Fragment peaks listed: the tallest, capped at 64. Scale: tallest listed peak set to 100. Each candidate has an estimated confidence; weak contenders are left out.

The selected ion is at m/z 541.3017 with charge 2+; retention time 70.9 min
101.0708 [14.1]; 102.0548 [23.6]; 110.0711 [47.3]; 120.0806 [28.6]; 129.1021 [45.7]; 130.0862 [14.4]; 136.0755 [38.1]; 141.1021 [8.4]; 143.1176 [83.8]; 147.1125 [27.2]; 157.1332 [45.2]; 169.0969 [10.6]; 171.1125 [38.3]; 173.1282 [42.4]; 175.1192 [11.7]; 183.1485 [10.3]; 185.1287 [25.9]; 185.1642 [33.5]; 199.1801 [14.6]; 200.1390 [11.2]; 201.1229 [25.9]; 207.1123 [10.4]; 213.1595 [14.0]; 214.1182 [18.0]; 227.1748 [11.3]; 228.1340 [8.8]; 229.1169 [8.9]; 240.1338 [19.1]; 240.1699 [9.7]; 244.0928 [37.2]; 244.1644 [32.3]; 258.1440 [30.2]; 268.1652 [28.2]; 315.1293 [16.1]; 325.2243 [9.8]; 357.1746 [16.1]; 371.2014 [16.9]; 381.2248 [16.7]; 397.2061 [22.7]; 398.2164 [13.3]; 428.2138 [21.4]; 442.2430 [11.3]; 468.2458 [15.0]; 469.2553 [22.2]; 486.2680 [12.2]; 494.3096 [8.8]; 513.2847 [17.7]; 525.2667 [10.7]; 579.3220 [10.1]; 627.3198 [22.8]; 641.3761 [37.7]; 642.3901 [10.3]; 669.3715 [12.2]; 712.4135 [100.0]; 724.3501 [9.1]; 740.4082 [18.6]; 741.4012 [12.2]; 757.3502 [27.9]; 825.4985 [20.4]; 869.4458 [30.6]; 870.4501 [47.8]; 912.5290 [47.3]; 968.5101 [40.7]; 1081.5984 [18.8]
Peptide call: IVELNAAHSK
Estimated probability: 0.99
Formula: C47H80N14O15; Monoisotopic mass: 1080.5928 Da; Mass error: -3.6 ppm; Matched intensity: 29%; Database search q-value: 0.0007; Termini: one end was not made by the enzyme; Order taken from the database: H8-S9
What each peak is: immonium E at 102.0548 | immonium H at 110.0711 | y1-H2O at 129.1021 | y1-NH3 at 130.0862 | y1 at 147.1125 | a2 at 185.1642 | b2 at 213.1595 | internal ELN at 357.1746 | y3 at 371.2014 | internal ELNA at 428.2138 | y4 at 442.2430 | b9²⁺ at 468.2458 | y5 at 513.2847 | y6 at 627.3198 | y7 at 740.4082 | y8 at 869.4458 | y9 at 968.5101 | p at 1081.5984

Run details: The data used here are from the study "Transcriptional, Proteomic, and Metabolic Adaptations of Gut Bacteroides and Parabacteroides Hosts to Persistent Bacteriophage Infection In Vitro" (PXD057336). The sample was digested using trypsin. These are HCD spectra acquired on Orbitrap Exploris 480.